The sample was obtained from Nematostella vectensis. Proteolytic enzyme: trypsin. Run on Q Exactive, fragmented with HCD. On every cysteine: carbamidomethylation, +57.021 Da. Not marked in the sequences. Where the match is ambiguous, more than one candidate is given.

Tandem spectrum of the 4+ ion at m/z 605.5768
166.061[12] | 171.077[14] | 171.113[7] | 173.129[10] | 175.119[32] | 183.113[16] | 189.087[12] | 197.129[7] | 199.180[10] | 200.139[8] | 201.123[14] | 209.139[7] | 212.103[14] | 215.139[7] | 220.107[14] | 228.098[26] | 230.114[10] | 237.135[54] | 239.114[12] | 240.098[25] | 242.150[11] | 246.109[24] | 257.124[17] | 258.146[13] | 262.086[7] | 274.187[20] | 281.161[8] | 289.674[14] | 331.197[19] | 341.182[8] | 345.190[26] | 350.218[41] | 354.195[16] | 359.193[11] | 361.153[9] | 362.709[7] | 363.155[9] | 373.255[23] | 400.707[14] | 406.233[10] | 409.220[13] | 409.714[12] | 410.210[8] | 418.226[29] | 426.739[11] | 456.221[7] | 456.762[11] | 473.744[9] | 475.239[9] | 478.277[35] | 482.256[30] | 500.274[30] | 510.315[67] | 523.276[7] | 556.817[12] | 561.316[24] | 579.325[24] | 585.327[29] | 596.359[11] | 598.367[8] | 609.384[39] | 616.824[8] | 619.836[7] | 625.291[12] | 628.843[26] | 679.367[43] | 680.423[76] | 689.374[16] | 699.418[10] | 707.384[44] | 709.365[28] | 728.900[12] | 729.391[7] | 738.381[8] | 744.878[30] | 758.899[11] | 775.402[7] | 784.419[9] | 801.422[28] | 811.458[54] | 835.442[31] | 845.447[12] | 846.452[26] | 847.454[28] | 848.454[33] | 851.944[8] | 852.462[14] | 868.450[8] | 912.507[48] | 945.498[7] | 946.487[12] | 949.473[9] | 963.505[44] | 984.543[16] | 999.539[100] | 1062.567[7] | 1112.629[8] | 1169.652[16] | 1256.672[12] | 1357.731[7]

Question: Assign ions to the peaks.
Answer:
m/z 175.12: y1
m/z 274.19: y2
m/z 373.26: y3
m/z 510.32: y4
m/z 609.38: y5
m/z 680.42: y6
m/z 811.46: y7
m/z 406.23: y7++
m/z 912.51: y8
m/z 456.76: y8++
m/z 999.54: y9
m/z 500.27: y9++
m/z 1112.63: y10
m/z 556.82: y10++
m/z 1169.65: y11
m/z 585.33: y11++
m/z 1256.67: y12
m/z 628.84: y12++
m/z 1357.73: y13
m/z 679.37: y13++
m/z 728.90: y14++
m/z 237.14: b2
m/z 350.22: b3
m/z 478.28: b4
m/z 579.33: b5
m/z 707.38: b6
m/z 354.20: b6++
m/z 835.44: b7
m/z 418.23: b7++
m/z 963.51: b8
m/z 482.26: b8++
m/z 1062.57: b9
m/z 619.84: y12-H2O++
m/z 784.42: y15-NH3++
m/z 848.45: y16-NH3++
m/z 561.32: b5-H2O
m/z 281.16: b5-H2O++
m/z 689.37: b6-H2O
m/z 345.19: b6-H2O++
m/z 409.22: b7-H2O++
m/z 409.71: b7-NH3++
m/z 945.50: b8-H2O
m/z 473.74: b8-NH3++
m/z 523.28: b9-NH3++
m/z 616.82: b11-H2O++
m/z 209.14: a2
m/z 171.08: int(TS-H2O)
m/z 171.11: int(GL)
m/z 173.13: int(VT-CO)
m/z 183.11: int(VT-H2O)
m/z 189.09: int(TS)
m/z 201.12: int(VT)
m/z 212.10: int(QT-H2O)
m/z 228.10: int(TSG-H2O)
m/z 230.11: int(QT)
m/z 242.15: int(LQ)
m/z 246.11: int(TSG)
m/z 257.12: int(QQ)
m/z 258.15: int(SGL)
m/z 359.19: int(TSGL)

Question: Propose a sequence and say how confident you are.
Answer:
1. VHLQTQQQVTSGLSTMAVHVVR (prob. 0.99)

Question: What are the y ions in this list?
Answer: y1, y2, y3, y4, y5, y6, y7, y8, y9, y10, y11, y12, y13 and y14.

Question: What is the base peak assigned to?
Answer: Peak m/z 999.539 -> y9: the last 9 residues (STMAVHVVR), charge 1+.

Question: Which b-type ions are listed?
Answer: b2, b3, b4, b5, b6, b7, b8 and b9.

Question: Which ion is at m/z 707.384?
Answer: The peak at m/z 707.384 is the ion b6, which here means the first 6 residues (VHLQTQ), charge 1+.